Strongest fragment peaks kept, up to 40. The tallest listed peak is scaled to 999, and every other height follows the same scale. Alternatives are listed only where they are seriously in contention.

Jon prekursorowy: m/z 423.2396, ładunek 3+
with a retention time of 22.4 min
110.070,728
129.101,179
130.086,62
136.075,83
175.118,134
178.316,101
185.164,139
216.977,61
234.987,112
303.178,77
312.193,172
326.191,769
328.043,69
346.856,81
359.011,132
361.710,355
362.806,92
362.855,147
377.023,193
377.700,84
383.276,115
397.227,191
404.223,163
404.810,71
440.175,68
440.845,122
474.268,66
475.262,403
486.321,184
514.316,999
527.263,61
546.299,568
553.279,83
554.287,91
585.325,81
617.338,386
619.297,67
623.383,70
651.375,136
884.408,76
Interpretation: RLLMHAAATAGR [confident]
Modified residues: none | Chemical formula: C53H94N20O14S | Source protein: BY PROTMAP: gi|472588572|gb|EMS26044.1| paired amphipathic helix protein Sin3a [Rhodosporidium toruloides NP11] gi|647396361|emb|CDR38474.1| RHTO0S03e09912g1_1 [Rhodosporidium toruloides] (FGENESH: predicted gene_1.462, A0A0K3CBT2) | Taxon: Rhodotorula toruloides
Matched peaks: imm. H at 110.070; y1+ at 175.118; y3+ at 303.178; b5++ at 326.191; b6++ at 361.710; y8++ at 377.700; b3+ at 383.276; b7++ at 397.227; y4+ at 404.223; b9-H2O++ at 474.268; y5+ at 475.262; a4+ at 486.321; b4+ at 514.316; y6+ at 546.299; y7+ at 617.338; a5+ at 623.383; b5+ at 651.375

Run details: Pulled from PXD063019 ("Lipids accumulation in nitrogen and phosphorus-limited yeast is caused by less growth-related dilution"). Species listed for the study: Yarrowia lipolytica and Rhodotorula toruloides. Conditions of this sample: strain: IFO0880; material: cells; method: label-free data-dependent acquisition, Orbitrap Fusion Lumos. Peptides were generated by digestion with trypsin. Ion dissociation was performed by HCD.